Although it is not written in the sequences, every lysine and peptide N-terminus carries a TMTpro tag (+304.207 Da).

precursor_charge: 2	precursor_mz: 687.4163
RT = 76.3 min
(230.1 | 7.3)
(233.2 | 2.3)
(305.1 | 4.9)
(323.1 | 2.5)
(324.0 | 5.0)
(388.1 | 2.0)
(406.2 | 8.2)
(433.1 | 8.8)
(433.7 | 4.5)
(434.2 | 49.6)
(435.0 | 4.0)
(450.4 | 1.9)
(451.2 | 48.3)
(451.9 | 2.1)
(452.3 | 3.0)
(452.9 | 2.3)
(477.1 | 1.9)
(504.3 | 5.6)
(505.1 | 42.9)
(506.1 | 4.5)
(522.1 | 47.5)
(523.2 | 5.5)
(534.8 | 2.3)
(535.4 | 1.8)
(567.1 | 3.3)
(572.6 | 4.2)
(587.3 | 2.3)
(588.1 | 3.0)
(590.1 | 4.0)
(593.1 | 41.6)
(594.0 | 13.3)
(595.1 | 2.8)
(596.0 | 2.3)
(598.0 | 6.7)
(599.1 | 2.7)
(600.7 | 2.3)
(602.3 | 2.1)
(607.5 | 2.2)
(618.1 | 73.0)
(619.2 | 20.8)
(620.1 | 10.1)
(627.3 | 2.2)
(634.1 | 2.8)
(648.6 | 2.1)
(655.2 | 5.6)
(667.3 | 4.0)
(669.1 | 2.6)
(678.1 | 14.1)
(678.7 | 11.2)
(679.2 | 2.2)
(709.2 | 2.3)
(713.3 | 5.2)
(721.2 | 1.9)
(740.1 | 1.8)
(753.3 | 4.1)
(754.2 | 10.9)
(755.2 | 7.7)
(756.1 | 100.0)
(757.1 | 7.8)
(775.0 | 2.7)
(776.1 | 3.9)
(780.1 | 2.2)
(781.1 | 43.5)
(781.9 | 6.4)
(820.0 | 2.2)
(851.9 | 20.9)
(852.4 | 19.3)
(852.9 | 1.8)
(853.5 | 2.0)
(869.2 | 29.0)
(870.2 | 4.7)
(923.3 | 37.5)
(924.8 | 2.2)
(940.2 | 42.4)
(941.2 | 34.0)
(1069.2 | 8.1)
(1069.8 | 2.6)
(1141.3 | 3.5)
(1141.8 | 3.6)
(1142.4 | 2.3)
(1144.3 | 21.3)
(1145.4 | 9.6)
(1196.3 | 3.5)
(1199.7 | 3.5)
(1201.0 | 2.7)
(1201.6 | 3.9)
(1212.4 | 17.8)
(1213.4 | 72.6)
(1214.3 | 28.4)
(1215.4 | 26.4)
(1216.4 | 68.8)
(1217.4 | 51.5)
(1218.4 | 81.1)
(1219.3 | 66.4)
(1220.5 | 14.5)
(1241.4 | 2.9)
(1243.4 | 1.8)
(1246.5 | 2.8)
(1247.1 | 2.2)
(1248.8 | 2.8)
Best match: EAIYAAK (prob. 99%)
Formula: C51[13C]14H106N10[15N]4O17 | Intensity explained: 48% | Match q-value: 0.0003 | Observed mass: 1372.818 Da | Order taken from the database: none
Assigned peaks: 756.1 [y4], 618.1 [b3], 434.2 [b1], 451.2 [y1], 522.1 [y2], 781.1 [b4], 505.1 [b2], 940.2 [y6], 593.1 [y3], 923.3 [b6], 869.2 [y5], 619.2 [b3 iso1], 852.4 [b5], 678.1 [parent-H2O²⁺], 594.0 [y3 iso1], 433.1 [y1-H2O], 406.2 [a1], 757.1 [y4 iso1], 781.9 [b4 iso1], 523.2 [y2 iso1], 870.2 [y5 iso1], 506.1 [b2 iso1], 435.0 [b1 iso1], 590.1 [a3], 477.1 [a2]

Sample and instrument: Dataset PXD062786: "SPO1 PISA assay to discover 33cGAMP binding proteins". The sample analysed here came from Bacillus phage SPO1. The sample: material: phage-infected cell lysate; extract: soluble protein after heat treatment (PISA); multiplexed conditions: buffer control, 3′3′-cGAMP 200 µM, 3′3′-cGG 200 µM; heat gradient 48–58 °C. Peptides were produced with trypsin as the protease. Instrument used: Orbitrap Eclipse. Fragmentation used: CID. Fragment tolerance: 0.5 m/z.